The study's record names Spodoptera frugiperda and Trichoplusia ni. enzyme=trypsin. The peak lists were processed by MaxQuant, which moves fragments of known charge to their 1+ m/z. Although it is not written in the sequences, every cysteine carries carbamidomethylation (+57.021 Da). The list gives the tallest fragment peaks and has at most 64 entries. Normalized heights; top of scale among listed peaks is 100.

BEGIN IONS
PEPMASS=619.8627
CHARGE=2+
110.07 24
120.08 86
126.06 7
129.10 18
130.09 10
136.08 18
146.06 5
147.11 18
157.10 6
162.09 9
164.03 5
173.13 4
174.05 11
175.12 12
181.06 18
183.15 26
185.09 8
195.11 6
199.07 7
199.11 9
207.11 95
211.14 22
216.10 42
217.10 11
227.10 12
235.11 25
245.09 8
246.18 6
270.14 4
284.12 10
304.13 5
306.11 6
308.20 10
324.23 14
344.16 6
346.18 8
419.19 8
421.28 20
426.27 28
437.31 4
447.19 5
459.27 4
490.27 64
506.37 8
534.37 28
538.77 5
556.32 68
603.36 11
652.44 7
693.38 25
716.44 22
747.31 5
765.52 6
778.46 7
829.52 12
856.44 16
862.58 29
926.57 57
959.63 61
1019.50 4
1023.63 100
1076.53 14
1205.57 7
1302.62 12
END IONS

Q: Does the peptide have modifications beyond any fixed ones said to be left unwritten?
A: Yes, the peptide bears oxidation on M9.

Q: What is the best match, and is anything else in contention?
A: SQPPLLIPM(ox)VK
Confidence: very high, 99%
Not ruled out: none

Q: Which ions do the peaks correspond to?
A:
1023.63	y9
490.27	y4
959.63	y9-CH4SO
926.57	y8
216.10	b2
862.58	y8-CH4SO
426.27	y4-CH4SO
534.37	PPLLI internal
716.44	y6
421.28	PPLL internal
147.11	y1
129.10	y1-H2O
324.23	PLL internal
829.52	y7
603.36	y5
308.20	PPL internal
130.09	y1-NH3
199.07	b2-NH3
652.44	y6-CH4SO
246.18	y2
344.16	PM(ox)V internal
765.52	y7-CH4SO
437.31	PLLI internal

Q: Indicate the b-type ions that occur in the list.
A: b2.

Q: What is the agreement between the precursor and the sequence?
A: m/z calculated: 619.8625. Resulting error: +0.3 ppm.

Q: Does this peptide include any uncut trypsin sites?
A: No missed sites.

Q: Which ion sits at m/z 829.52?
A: You are looking at y7 at m/z 829.52, which corresponds to the last 7 residues (LLIPMVK), charge 1+.